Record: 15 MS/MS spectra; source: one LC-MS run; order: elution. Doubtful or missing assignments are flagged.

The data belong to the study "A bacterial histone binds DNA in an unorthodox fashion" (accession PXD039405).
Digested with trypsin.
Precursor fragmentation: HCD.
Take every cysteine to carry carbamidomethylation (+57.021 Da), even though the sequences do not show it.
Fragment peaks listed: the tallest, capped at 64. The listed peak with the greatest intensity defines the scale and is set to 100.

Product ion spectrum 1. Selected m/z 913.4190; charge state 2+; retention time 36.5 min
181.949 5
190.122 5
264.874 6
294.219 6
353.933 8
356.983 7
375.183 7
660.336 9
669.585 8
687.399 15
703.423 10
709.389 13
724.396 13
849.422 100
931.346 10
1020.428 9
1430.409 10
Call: unidentified
Neutral mass: 1824.823 Da

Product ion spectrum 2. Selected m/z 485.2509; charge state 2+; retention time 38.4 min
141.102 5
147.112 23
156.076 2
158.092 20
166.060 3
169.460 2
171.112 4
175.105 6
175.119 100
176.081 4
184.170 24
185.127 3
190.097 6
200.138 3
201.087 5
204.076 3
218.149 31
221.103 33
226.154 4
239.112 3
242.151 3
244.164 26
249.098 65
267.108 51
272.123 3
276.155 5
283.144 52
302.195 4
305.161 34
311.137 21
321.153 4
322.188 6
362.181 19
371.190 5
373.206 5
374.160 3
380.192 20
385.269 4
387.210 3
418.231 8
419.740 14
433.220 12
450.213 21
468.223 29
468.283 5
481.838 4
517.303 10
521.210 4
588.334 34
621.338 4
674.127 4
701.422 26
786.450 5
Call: unassigned
Neutral mass: 968.487 Da
Some peaks fit a peptide that may have been co-isolated: EHIAVAEAK [z=2] - y1 147.112, y2 218.149, b2 267.108, b3 380.192, y4 418.231, y6 588.334, b6 621.338, y7 701.422

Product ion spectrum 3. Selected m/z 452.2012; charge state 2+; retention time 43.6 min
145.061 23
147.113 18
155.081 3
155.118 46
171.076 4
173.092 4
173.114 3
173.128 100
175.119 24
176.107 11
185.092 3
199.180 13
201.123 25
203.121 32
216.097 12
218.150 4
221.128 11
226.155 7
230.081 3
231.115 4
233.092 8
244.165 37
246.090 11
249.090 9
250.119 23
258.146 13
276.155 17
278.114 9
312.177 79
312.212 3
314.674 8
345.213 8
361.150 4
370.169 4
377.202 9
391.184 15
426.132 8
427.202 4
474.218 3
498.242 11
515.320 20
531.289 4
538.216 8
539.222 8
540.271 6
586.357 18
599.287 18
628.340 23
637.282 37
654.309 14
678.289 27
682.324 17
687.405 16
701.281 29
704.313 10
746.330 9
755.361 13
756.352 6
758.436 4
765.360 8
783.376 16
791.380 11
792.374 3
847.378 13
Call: unknown
Neutral mass: 902.388 Da

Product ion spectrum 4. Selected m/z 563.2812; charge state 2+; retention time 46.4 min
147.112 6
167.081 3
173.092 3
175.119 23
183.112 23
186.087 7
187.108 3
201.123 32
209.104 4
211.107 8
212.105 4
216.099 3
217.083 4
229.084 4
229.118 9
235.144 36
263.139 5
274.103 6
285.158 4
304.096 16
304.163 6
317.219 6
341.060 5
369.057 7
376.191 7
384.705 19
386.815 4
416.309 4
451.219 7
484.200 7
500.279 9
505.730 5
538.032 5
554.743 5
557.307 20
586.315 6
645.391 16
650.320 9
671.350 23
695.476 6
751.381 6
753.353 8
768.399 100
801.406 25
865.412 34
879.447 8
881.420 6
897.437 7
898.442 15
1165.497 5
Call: not identified
Neutral mass: 1124.548 Da

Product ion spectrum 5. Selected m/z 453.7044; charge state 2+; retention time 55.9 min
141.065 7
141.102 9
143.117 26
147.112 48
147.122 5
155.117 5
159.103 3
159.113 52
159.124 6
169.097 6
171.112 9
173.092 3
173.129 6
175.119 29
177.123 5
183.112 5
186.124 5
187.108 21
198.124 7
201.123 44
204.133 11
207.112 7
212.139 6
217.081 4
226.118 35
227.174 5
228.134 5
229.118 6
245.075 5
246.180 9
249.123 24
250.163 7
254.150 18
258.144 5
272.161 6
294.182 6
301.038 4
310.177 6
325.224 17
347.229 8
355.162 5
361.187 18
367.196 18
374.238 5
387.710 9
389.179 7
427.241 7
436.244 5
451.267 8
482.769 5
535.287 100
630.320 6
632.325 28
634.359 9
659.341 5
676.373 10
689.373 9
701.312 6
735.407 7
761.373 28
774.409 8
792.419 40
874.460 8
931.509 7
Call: no confident match
Neutral mass: 905.394 Da

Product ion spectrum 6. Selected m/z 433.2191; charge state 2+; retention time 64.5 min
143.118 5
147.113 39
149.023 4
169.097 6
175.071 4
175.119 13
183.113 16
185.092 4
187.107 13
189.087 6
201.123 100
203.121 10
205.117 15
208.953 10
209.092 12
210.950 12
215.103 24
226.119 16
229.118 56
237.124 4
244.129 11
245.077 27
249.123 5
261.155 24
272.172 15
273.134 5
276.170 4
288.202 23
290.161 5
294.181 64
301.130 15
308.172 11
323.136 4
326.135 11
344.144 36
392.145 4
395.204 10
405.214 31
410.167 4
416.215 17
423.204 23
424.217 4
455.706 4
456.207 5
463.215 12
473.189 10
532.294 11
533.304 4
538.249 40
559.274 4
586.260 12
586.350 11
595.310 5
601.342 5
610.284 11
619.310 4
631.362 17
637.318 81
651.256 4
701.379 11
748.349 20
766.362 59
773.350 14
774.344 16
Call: VEVDEFK
How sure: 90%
From protein: Adventurous gliding motility protein T (B9G79_14340, A0A1Z3NB13)
Position in protein: 38-44
Neutral mass: 864.424 Da
Fragment matches:
147.113 → y1
187.107 → int. VD-CO
201.123 → a2
215.103 → int. VD
229.118 → b2
245.077 → int. DE
276.170 → y2-H2O
294.181 → y2
326.135 → int. EVD-H2O
344.144 → int. EVD
392.145 → int. DEF
405.214 → y3-H2O
424.217 → precursor-H2O^2
473.189 → int. EVDE
538.249 → y4
619.310 → y5-H2O
637.318 → y5
748.349 → y6-H2O
766.362 → y6

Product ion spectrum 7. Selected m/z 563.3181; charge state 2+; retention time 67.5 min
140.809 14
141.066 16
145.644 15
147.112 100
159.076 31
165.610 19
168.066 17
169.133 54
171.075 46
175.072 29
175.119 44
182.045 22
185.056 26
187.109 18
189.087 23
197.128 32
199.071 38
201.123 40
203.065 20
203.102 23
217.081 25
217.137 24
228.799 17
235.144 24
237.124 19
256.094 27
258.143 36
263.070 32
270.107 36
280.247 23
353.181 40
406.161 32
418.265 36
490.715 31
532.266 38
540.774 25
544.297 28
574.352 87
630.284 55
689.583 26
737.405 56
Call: unidentified
Neutral mass: 1124.622 Da

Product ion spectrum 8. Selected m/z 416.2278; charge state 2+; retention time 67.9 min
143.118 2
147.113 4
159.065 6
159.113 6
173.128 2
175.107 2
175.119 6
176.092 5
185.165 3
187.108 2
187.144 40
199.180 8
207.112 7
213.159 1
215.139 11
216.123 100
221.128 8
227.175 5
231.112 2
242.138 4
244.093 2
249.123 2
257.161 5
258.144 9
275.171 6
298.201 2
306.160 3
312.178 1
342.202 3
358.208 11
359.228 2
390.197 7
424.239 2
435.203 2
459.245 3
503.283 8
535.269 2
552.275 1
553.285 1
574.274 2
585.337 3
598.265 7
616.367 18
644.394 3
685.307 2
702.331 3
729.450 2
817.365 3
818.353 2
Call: unassigned
Neutral mass: 830.441 Da

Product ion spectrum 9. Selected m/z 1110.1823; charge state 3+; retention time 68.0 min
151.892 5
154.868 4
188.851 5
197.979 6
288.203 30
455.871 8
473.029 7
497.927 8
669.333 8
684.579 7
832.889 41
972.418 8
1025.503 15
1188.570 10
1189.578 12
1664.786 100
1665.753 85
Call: YTISPDNVAQM[Oxidation]AVGSNRIFEPVMM[Oxidation]YYDGK
How sure: 10%
Could also be: YTISPDNVAQMAVGSNRIFEPVM[Oxidation]M[Oxidation]YYDGK, probability 10%; YTISPDNVAQM[Oxidation]AVGSNRIFEPVM[Oxidation]MYYDGK, probability 10%
Neutral mass: 3327.525 Da
Fragment matches under the best match:
832.889 → y13^2
1664.786 → b16

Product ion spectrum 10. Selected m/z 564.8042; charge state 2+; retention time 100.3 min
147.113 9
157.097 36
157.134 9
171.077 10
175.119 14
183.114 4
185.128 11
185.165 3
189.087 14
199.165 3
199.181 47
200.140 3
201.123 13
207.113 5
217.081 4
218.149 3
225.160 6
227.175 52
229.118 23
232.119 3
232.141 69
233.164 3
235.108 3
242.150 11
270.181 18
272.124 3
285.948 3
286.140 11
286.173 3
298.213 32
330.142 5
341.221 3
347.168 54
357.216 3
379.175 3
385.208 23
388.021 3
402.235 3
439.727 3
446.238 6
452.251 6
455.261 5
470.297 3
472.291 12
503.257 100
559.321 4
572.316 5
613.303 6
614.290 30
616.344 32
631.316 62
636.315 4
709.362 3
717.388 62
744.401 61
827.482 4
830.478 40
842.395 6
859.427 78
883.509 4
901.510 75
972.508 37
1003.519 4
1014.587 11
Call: not identified
Neutral mass: 1127.594 Da
Some peaks fit a peptide that may have been co-isolated: ILALTGSPLSR [z=2] - y1 175.119, b2 227.175, b3 298.213, y4 472.291, y5 559.321, y6 616.344, y7 717.388, y8 830.478, y9 901.510

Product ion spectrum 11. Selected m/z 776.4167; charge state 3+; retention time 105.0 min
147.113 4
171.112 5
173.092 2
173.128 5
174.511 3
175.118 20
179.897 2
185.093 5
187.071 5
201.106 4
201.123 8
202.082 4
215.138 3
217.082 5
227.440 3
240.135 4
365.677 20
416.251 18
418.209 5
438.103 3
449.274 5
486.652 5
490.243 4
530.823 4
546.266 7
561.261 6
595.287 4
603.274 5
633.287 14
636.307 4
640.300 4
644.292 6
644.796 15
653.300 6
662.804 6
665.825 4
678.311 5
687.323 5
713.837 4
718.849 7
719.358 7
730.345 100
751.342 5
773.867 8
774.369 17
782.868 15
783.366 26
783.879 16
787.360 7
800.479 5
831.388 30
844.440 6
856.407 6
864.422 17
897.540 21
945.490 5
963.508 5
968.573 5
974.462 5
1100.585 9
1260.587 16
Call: KTSGEELVETDAVAPSAILPTAK
How sure: 90%
From protein: CDP-D-glucose-4,6-dehydratase (rfbG, Q6MMG6)
Position in protein: 137-159
Neutral mass: 2326.228 Da
Fragment matches:
147.113 → y1
201.123 → y2-NH3
416.251 → y4
449.274 → y9^2
595.287 → b11^2
800.479 → y8
844.440 → b8
897.540 → y9
968.573 → y10
1260.587 → b12

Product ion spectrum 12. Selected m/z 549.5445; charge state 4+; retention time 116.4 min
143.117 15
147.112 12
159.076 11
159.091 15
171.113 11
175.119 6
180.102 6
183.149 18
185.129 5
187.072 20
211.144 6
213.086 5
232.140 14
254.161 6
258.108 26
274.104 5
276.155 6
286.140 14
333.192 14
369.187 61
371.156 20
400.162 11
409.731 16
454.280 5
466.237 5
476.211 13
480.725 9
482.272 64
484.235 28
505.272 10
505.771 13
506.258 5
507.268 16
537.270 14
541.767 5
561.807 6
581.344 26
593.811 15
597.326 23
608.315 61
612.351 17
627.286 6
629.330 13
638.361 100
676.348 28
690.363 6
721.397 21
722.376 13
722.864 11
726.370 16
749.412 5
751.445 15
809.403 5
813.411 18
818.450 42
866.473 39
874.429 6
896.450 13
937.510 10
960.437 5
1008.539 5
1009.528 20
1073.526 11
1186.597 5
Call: no peptide assigned
Neutral mass: 2194.149 Da

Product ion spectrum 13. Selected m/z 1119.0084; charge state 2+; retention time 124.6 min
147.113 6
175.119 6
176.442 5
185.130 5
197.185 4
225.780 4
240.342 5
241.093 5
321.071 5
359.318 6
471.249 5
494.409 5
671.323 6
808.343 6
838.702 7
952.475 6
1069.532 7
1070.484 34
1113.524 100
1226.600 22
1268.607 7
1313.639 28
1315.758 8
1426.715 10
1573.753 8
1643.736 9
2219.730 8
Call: TTFDEGCLSIPGYYETVER
How sure: 90%
From protein: Peptide deformylase (def, A0A150WFG7)
Position in protein: 102-120
Neutral mass: 2236.002 Da
Fragment matches:
175.119 → y1
1113.524 → y9
1226.600 → y10
1313.639 → y11
1426.715 → y12

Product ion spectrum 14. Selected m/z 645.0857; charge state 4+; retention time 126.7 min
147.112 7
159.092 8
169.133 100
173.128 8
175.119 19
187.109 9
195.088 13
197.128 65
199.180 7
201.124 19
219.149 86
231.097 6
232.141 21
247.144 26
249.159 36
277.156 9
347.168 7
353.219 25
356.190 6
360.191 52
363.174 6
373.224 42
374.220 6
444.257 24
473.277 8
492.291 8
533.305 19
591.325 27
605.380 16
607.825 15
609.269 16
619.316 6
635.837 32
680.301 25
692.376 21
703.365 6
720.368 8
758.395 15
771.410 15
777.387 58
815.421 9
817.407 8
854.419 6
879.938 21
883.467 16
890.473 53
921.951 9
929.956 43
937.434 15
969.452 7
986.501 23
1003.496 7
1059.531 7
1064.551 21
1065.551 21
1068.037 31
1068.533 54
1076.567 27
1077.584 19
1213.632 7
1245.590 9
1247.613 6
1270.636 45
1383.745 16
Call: unknown
Neutral mass: 2576.314 Da

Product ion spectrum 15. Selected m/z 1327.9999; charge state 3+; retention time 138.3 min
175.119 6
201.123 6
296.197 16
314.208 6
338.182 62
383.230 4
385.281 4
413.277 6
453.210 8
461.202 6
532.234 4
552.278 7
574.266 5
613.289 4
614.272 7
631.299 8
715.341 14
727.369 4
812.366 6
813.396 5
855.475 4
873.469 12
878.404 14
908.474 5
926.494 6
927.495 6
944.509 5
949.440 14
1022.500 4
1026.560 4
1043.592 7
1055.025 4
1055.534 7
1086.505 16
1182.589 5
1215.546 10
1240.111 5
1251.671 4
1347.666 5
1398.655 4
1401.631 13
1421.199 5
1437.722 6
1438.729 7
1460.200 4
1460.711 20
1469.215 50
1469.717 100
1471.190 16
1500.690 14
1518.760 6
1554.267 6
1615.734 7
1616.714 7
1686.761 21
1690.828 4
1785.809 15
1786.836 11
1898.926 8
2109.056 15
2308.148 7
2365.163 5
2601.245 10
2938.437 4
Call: not identified
Neutral mass: 3980.978 Da